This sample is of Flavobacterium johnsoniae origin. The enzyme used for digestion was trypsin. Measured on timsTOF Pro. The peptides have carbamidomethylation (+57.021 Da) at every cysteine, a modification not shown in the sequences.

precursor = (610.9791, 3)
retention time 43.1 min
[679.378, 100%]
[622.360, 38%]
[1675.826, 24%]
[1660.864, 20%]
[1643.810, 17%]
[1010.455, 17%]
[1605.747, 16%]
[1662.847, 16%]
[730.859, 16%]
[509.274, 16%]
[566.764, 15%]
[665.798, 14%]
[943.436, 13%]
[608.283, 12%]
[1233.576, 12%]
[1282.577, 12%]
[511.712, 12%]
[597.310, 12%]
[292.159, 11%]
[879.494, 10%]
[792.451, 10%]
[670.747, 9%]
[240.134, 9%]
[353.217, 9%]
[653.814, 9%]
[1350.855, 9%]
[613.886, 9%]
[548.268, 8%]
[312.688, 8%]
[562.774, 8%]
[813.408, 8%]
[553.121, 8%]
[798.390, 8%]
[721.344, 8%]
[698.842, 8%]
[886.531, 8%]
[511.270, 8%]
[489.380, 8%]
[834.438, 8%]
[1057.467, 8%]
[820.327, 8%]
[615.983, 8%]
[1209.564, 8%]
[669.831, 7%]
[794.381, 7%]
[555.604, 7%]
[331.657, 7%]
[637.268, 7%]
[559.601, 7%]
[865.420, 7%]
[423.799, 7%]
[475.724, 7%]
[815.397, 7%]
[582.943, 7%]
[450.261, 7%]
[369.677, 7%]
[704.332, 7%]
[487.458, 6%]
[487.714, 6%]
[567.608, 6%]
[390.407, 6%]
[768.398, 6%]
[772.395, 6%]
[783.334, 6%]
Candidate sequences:
* GISILNDQSSLGLAQYK + an aluminium ion in place of three protons (+23.958 Da) (site open) (prob. 0.40)
* something else (prob. 0.60)
Peaks accounted for:
y6+ 679.378
y5+ 622.360
y15-NH3+ 1643.810
y13++ 730.859
y4+ 509.274
y12-NH3++ 665.798
y11-H2O++ 608.283
y11+ 1233.576
y8+ 879.494
y7+ 792.451
b3-H2O+ 240.134
b4-H2O+ 353.217
b12+ 1209.564